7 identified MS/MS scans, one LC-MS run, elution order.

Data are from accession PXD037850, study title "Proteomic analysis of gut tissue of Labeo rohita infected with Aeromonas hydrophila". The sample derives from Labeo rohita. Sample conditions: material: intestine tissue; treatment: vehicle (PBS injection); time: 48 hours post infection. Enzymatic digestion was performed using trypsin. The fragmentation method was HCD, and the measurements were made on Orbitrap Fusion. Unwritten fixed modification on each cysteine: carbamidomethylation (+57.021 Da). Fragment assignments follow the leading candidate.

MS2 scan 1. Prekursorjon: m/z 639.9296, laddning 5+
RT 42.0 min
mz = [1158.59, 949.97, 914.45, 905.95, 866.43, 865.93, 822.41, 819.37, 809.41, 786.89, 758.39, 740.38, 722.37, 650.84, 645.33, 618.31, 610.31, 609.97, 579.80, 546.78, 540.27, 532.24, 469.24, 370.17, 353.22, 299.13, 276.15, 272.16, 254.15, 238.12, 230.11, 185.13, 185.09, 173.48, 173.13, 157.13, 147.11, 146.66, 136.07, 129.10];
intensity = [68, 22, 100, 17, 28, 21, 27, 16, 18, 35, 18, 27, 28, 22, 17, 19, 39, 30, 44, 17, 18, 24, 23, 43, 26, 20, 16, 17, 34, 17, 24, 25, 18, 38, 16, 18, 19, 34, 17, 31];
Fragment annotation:
914.45 y19^2
1158.59 y10
579.80 y10^2
370.17 int PSGGA
610.31 y19^3 iso1
786.89 y16^2
254.15 b3-H2O
129.10 y1-H2O
609.97 y19^3
866.43 y18^2 iso1
722.37 b9-H2O
822.41 y17^2
740.38 b9
353.22 b4-H2O
185.13 b2
230.11 int AAS
469.24 int PSGGAV
650.84 y12^2
949.97 y20^2
865.93 y18^2
299.13 int PSGG
147.11 y1
185.09 int PS
758.39 y15^2
157.13 a2
272.16 b3
276.15 y2
Shortlist:
1. LASVPSGGAVAASSAAAPSAGGSAAAPAAEEKKEEK (confidence 90%)
Error: +1.9 ppm
Cleavages seen: 13 of 35
From protein: Large ribosomal subunit protein P2 (ROHU_009309, A0A498N7B5)
Protein positions: 85-120

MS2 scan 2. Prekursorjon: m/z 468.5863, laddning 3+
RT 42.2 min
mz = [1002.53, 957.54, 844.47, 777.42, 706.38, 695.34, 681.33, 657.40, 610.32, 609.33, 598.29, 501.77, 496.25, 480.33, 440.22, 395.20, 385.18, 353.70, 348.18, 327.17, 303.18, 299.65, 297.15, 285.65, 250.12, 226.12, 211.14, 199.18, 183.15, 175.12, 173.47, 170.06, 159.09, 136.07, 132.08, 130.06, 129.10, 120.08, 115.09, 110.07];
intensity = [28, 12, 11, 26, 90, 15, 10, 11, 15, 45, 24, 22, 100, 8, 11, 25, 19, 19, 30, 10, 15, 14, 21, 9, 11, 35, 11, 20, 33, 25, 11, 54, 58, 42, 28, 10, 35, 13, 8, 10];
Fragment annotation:
496.25 y4
706.38 y6
159.09 immonium W
609.33 y5
136.07 immonium Y
226.12 int PQ
183.15 int PI-CO
1002.53 y9
777.42 y7
175.12 y1
395.20 y3
501.77 y9^2
297.15 int PQA
353.70 y6^2
385.18 b3-NH3
211.14 int PI
681.33 b6-NH3
Shortlist:
1. WSKPQAPITGYR (confidence 99%)
Error: +1.0 ppm
Cleavages seen: 7 of 11

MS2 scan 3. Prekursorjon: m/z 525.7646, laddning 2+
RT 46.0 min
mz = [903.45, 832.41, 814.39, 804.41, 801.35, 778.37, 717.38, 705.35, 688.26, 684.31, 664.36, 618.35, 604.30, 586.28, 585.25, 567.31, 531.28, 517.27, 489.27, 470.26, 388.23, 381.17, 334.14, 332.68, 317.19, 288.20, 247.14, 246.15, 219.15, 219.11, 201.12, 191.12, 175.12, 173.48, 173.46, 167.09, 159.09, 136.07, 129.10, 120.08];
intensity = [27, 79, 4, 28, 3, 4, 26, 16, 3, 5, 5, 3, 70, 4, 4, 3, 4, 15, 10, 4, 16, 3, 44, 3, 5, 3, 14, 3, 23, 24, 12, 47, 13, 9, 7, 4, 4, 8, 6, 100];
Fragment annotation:
120.08 immonium F
832.41 y8
604.30 y6
191.12 a2
334.14 b3
903.45 y9
717.38 y7
219.11 b2
388.23 y4
517.27 y5
175.12 y1
201.12 int LS
317.19 y3
814.39 y8-H2O
246.15 y2
Shortlist:
1. FADLSEAAAR (confidence 99%)
Error: +0.5 ppm
Cleavages seen: 9 of 9

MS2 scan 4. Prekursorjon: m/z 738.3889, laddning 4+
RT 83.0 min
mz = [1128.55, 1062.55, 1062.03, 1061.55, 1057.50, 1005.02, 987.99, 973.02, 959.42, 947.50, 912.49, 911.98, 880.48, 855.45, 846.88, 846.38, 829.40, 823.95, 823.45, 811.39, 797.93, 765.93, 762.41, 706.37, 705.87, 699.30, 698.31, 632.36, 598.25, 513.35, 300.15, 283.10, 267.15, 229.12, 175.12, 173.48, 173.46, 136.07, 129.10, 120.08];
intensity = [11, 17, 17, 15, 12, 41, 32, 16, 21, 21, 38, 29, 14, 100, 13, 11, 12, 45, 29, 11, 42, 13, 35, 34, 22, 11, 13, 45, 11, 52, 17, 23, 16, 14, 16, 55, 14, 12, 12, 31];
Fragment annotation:
855.45 y15^2
513.35 y4
823.95 y15-CH4SO^2 iso1
632.36 y11^2
797.93 y14^2
1005.02 y18^2
912.49 y16^2 iso1
762.41 y13^2
706.37 y12^2 iso1
823.45 y15-CH4SO^2
911.98 y16^2
283.10 b3-H2O
705.87 y12^2
947.50 y17^2
300.15 int LDA
175.12 y1
973.02 y18-CH4SO^2
229.12 int LD
765.93 y14-CH4SO^2
698.31 b8-H2O
829.40 b9
1057.50 b11
1128.55 b12
598.25 b7-NH3
811.39 b9-H2O
Shortlist:
1. EGNASGVTLLDALDAIM(ox)PPSRPTDKPLR (confidence 90%)
Error: +1.2 ppm
Cleavages seen: 11 of 27
From protein: Elongation factor 1-alpha (ROHU_020751, A0A498N372)
Protein positions: 220-247

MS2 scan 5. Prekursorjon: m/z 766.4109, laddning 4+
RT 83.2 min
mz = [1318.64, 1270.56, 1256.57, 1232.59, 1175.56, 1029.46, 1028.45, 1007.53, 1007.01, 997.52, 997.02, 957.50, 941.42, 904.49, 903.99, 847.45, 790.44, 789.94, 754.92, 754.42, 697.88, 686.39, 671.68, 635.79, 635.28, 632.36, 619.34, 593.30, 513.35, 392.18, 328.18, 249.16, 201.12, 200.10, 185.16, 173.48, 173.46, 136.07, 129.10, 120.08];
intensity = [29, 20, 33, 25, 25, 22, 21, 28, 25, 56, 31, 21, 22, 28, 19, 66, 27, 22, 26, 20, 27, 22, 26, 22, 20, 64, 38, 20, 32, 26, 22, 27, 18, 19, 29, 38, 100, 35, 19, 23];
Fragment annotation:
847.45 y15^2
632.36 y11^2
997.52 b20^2
513.35 y4
997.02 y18^2
904.49 y16^2 iso1
697.88 y12^2
790.44 y14^2 iso1
754.92 y13^2 iso1
789.94 y14^2
957.50 b10
754.42 y13^2
593.30 b12^2
903.99 y16^2
Shortlist:
1. KEGNASGVTLLDALDAIMPPSRPTDKPLR (confidence 90%)
Error: -2.8 ppm
Cleavages seen: 11 of 28
From protein: Elongation factor 1-alpha (ROHU_020751, A0A498N372)
Protein positions: 219-247

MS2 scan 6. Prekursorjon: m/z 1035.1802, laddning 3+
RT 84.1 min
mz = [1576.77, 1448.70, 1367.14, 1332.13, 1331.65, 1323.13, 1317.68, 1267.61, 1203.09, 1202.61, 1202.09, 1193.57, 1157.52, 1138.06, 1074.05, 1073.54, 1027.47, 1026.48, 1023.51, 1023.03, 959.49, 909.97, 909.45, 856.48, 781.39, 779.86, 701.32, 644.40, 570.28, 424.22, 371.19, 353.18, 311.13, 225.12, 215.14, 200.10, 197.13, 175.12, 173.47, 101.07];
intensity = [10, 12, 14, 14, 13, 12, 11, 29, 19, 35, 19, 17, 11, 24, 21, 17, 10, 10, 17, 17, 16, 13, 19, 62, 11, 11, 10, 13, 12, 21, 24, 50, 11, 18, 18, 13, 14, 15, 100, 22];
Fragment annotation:
856.48 y8
353.18 b3-H2O
1267.61 y22^2
1138.06 y20^2
371.19 b3
101.07 immonium Q
424.22 b4-H2O
909.45 y16^2
1202.09 y21^2
215.14 a2
225.12 b2-H2O
1193.57 y21-NH3^2
1023.03 y18^2
1073.54 y19^2
175.12 y1
1367.14 y24^2
200.10 int QA
1331.65 y23^2
644.40 y6
570.28 b5
1323.13 y23-NH3^2
1448.70 y13
1317.68 y12
1576.77 y14
701.32 b6
Shortlist:
1. ELQAQMQETQVQIQMDMSKPDLTAALR (confidence 99%)
Error: +1.3 ppm
Cleavages seen: 14 of 26

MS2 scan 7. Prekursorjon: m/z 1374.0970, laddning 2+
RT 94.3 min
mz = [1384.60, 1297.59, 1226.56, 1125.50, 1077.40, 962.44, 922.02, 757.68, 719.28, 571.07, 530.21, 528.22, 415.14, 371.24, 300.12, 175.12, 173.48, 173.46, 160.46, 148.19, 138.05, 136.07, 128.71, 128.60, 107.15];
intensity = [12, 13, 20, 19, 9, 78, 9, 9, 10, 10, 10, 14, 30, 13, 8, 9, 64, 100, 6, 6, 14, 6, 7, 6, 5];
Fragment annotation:
962.44 y8
415.14 b4
1226.56 y10
1125.50 y9
528.22 b5
1297.59 y11
175.12 y1
136.07 immonium Y
Shortlist:
1. (ac)-ADADLDFTTGDAGASATYPMQCSALR (confidence 90%)
Error: -2.0 ppm
Cleavages seen: 7 of 25
From protein: Eukaryotic translation initiation factor 5A (ROHU_008715, A0A498MEW8)
Protein positions: 2-27